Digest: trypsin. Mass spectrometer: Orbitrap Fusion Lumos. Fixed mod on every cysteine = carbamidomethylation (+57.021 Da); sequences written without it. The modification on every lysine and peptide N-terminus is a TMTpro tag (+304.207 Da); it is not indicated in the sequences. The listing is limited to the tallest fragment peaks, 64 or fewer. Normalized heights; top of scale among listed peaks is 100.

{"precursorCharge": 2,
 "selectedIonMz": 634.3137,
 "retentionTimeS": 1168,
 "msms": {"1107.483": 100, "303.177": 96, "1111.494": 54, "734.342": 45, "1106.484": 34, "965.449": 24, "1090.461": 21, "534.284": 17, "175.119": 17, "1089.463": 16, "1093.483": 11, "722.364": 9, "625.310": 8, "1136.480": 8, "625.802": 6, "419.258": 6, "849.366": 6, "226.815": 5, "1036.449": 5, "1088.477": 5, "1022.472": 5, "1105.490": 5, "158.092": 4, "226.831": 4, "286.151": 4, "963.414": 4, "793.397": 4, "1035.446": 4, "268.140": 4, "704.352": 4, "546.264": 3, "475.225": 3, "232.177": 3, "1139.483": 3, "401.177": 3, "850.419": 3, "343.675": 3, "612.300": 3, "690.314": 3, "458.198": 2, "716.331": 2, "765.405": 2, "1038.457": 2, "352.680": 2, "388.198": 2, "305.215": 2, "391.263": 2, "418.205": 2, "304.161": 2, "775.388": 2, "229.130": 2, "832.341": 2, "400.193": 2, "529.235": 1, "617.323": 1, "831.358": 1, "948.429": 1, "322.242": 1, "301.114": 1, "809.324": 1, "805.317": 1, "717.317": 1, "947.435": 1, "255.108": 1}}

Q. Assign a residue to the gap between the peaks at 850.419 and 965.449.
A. The observed gap, 115.030, agrees with the residue mass of aspartate (D), 115.027.

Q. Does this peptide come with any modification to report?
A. No, there is none to report.

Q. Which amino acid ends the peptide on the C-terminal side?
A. R (arginine).

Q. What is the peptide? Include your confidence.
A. NDTSAGDGAR (0.99)

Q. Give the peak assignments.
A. y1 (175.119) | y3 (303.177) | y4 (418.205) | y5 (475.225) | y6 (546.264) | y8 (734.342) | y9 (849.366) | b1 (419.258) | b2 (534.284) | b4 (722.364) | b5 (793.397) | b6 (850.419) | b7 (965.449) | b8 (1022.472) | y1-NH3 (158.092) | y2-NH3 (229.130) | y3-NH3 (286.151) | y4-H2O (400.193) | y4-NH3 (401.177) | y5-NH3 (458.198) | y6-NH3 (529.235) | y8-H2O (716.331) | y8-NH3 (717.317) | y9-H2O (831.358) | y9-NH3 (832.341) | b3-H2O (617.323) | b4-H2O (704.352) | b5-H2O (775.388) | b7-H2O (947.435) | b7-NH3 (948.429) | a1 (391.263) | a5 (765.405) | parent-H2O^2 (625.310) | parent-NH3^2 (625.802) | int AGDG (301.114) | cleaved tag (305.215)

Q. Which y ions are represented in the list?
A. y1, y3, y4, y5, y6, y8 and y9.

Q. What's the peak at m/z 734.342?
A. At m/z 734.342: y8, corresponding to the last 8 residues (TSAGDGAR), charge 1+.